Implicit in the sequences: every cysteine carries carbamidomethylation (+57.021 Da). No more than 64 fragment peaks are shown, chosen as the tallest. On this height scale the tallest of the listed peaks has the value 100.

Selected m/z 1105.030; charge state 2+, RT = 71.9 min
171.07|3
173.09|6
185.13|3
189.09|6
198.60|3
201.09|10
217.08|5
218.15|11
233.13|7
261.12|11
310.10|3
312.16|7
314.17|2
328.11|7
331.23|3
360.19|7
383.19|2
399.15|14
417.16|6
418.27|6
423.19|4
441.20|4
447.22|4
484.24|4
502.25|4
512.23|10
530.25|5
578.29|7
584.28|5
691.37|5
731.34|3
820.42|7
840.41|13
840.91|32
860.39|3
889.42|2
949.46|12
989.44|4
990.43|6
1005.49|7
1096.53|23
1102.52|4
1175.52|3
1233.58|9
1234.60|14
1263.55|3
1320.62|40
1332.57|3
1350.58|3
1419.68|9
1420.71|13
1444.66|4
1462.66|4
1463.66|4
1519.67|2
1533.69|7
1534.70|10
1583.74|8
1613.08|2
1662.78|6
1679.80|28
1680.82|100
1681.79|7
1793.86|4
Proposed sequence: AEN[Deamidated]TIPYVSHFEELCSLAK
ID confidence: 0.95
Molecular formula: C98H149N23O33S; Cleavages seen: 14 of 18; Source protein: Pyruvate kinase (SMACR_04927, A0A8S8ZME6); Residues the ladder does not order: A1-E2, N3-T4, P6-Y7, A18-K19
Peak annotations: 218.15 y2; 331.23 y3; 418.27 y4; 578.29 y5; 691.37 y6; 820.42 y7; 949.46 y8; 1096.53 y9; 1233.58 y10; 1320.62 y11; 1419.68 y12; 1679.80 y14; 840.41 y14^2+; 201.09 b2; 417.16 b4; 530.25 b5; 889.42 b8; 1662.78 y14-NH3; 399.15 b4-H2O; 512.23 b5-H2O; 173.09 a2; 502.25 a5; 185.13 internal-LA; 189.09 internal-N[Deamidated]T-CO; 217.08 internal-N[Deamidated]T; 233.13 internal-PY-CO; 261.12 internal-PY; 360.19 internal-PYV; 447.22 internal-PYVS; 584.28 internal-PYVSH

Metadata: Organism: Sordaria macrospora. Experimental condition: strain: R19027 (wild type); genotype: wild type; genome: PRJNA391581; material: mycelium; time: 7 days; medium: BMM liquid medium; method: trypsin digestion, pH 8. Peptides were generated by digestion with trypsin.